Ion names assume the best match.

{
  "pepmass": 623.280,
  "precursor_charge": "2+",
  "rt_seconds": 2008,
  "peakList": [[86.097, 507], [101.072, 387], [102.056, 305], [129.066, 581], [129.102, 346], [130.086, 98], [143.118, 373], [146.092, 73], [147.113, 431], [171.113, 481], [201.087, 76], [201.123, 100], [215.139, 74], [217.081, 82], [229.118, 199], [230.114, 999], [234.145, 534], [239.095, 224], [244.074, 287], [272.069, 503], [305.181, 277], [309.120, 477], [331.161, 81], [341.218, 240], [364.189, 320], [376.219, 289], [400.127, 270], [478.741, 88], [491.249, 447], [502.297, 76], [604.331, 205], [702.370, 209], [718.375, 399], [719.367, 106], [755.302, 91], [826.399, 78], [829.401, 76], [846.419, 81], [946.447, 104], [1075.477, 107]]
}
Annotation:
mz,ion
147.113,y1+
234.145,y2+
305.181,y3+
376.219,y4+
491.249,y5+
604.331,y6+
718.375,y7+
846.419,y8+
272.069,b2+
400.127,b3+
755.302,b6+
129.102,y1-H2O+
130.086,y1-NH3+
829.401,y8-NH3+
478.741,y9-H2O++
244.074,a2+
201.123,internal LD-CO
229.118,internal LD
230.114,internal AAS
86.097,L/I immonium
101.072,Q immonium
Peptide: [Gln->pyro-Glu]-QC[Carbamidomethyl]QQNLDAASK
Match confidence: confident, 99%
Close rivals: n/a
Chemical formula: C49H80N16O20S
Calculated mass: 1244.5456 Da
Share of listed intensity explained: 62%
Bonds covered: 9 of 10
From protein: Mitotic spindle assembly checkpoint protein MAD1 (MAD1L1, Q9Y6D9)
Protein positions: 133-143
Organism: Homo sapiens
Neutral mass: 1244.545 Da

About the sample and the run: Sample from Homo sapiens. Sample details: material: erythroid cells differentiated from umbilical cord blood; fraction: SCX fraction 1; method: label-free, Q Exactive. Digestion enzyme: trypsin. Fragmentation: HCD.